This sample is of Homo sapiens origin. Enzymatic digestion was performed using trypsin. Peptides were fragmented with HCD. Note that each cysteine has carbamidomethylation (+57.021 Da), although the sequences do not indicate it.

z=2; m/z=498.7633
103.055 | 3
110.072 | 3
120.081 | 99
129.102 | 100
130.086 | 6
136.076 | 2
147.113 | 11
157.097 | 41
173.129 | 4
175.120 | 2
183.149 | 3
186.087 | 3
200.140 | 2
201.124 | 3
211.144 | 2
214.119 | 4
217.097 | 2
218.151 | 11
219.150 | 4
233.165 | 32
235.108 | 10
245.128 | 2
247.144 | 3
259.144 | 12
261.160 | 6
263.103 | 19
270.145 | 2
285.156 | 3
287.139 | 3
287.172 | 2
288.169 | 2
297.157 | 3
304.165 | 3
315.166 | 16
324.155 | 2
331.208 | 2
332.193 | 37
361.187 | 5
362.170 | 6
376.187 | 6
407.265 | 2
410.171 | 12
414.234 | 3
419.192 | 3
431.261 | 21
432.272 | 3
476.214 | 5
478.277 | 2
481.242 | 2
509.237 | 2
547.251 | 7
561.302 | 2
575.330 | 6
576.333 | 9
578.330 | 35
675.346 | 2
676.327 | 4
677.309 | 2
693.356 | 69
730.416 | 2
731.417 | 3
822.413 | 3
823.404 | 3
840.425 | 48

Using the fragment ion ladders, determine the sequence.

The precursor m/z of 498.7633 at charge 2+ translates to a neutral mass of 995.512 Da.

y ladder, read from the C-terminal end, beginning with water plus a proton (19.018):
y1 147.113: +128.095 = K
y2 218.151: +71.038 = A
y3 332.193: +114.042 = N
y4 431.261: +99.068 = V
y5 578.330: +147.069 = F
y6 693.356: +115.026 = D
y7 840.425: +147.069 = F
Whole peptide (MH+) minus the last y ion: 156.09 = a gap (could be R, or G + V, in either order)

b-ion series, N-terminus onward, starting at 1.007 (a proton):
b ion 157.097: +156.090 = a gap (could be R, or G + V, in either order)
b ion 304.165: +147.068 = F
b ion 419.192: +115.027 = D

The steps fix <gap 156.090>FDFVNAK, where a mass stands for residues that they leave open.

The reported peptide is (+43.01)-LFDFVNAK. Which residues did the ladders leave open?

156.090 = (+43.01)-L (calculated 156.090)
Its calculated mass is 995.508 Da, and the precursor gives 995.512.

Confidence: 99%
Annotation: y1 at 147.113, y2 at 218.151, y3 at 332.193, y4 at 431.261, y5 at 578.330, y6 at 693.356, y7 at 840.425, b1 at 157.097, b2 at 304.165, b3 at 419.192, y1-NH3 at 130.086, y2-H2O at 200.140, y2-NH3 at 201.124, y3-NH3 at 315.166, y4-NH3 at 414.234, y5-NH3 at 561.302, y6-H2O at 675.346, y6-NH3 at 676.327, y7-H2O at 822.413, y7-NH3 at 823.404, a1 at 129.102, internal NA at 186.087, internal VN at 214.119, internal FV-CO at 219.150, internal FD-CO at 235.108, internal FV at 247.144, internal FD at 263.103, internal VNA at 285.156, internal FVN at 361.187, internal DFV at 362.170, internal FDF at 410.171, internal DFVN at 476.214, internal FDFV at 509.237, imm F at 120.081